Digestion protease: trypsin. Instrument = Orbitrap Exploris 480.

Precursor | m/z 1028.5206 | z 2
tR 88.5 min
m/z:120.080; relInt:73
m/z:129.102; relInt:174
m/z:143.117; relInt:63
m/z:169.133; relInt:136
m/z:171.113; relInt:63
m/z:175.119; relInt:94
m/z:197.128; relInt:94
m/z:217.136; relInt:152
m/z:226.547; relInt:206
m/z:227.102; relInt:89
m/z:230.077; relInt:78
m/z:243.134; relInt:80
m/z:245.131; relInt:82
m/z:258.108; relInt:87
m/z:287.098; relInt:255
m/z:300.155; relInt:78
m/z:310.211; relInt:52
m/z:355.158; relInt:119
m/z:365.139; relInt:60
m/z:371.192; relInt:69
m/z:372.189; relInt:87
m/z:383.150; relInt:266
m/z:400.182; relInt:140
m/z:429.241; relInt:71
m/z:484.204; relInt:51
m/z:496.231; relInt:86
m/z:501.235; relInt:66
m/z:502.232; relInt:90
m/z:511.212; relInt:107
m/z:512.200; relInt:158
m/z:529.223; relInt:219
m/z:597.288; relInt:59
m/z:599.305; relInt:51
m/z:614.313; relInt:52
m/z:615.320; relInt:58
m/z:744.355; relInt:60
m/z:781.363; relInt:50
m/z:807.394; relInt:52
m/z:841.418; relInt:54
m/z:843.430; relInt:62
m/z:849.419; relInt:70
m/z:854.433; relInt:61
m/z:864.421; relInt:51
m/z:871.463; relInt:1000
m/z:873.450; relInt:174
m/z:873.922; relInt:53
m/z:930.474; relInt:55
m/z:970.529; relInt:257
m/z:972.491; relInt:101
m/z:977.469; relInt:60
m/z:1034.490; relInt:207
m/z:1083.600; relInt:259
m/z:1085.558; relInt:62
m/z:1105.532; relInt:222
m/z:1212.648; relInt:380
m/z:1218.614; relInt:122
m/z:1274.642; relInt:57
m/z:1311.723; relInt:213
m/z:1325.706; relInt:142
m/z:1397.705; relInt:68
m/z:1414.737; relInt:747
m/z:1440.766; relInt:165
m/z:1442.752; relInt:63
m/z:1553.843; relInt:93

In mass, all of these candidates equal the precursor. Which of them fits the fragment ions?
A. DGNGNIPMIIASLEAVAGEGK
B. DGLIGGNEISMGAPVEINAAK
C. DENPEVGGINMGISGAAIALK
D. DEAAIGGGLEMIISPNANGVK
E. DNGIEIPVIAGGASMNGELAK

Selected: E, DNGIEIPVIAGGASMNGELAK. Looking at matched b and y ions, we get 1 for A, 0 for B, 0 for C, 1 for D and 10 for E.

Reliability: high, 99%
Labelled peaks: 129.102 y1-H2O, 230.077 b2, 287.098 b3, 300.155 GIE internal, 310.211 IPV internal, 371.192 GELA internal, 372.189 a4, 400.182 b4, 511.212 b5-H2O, 512.200 b5-NH3, 529.223 b5, 614.313 y6-NH3, 849.419 y8, 977.469 y10, 1034.490 y11, 1105.532 y12, 1218.614 y13, 1397.705 y15-NH3, 1414.737 y15